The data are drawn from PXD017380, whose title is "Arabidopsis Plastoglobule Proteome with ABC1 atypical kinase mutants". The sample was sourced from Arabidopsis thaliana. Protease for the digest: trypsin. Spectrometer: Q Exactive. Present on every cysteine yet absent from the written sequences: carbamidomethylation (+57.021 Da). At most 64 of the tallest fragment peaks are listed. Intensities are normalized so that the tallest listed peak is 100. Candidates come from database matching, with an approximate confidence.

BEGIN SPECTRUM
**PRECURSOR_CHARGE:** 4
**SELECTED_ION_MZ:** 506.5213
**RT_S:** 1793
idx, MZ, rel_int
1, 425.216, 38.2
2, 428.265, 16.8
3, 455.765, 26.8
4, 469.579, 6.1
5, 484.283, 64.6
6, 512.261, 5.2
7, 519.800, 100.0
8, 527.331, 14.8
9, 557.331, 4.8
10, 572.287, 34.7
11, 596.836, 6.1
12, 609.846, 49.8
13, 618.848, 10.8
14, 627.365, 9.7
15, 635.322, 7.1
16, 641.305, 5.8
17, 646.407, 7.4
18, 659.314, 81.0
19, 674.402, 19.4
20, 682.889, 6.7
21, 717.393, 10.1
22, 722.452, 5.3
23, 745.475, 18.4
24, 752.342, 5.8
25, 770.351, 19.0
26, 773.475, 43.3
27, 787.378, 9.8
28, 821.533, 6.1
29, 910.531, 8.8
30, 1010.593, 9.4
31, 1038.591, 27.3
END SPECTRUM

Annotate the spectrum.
{"b10++": 519.800, "y5": 659.314, "b9++": 484.283, "b12-H2O++": 609.846, "b7": 773.475, "y3": 425.216, "y4": 572.287, "b10": 1038.591, "b8++": 455.765, "b6": 674.402, "y6-NH3": 770.351, "a7": 745.475, "b4": 428.265, "b5": 527.331, "b12++": 618.848, "b14-H2O++": 717.393, "y6": 787.378, "a10": 1010.593, "b8": 910.531, "a6": 646.407, "b13++": 682.889, "y5-H2O": 641.305}

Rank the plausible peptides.
RGTIVFVHGAPTQSFSYR (firm)

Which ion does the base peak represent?
m/z 519.800 corresponds to b10++, i.e. the first 10 residues (RGTIVFVHGA), charge 2+.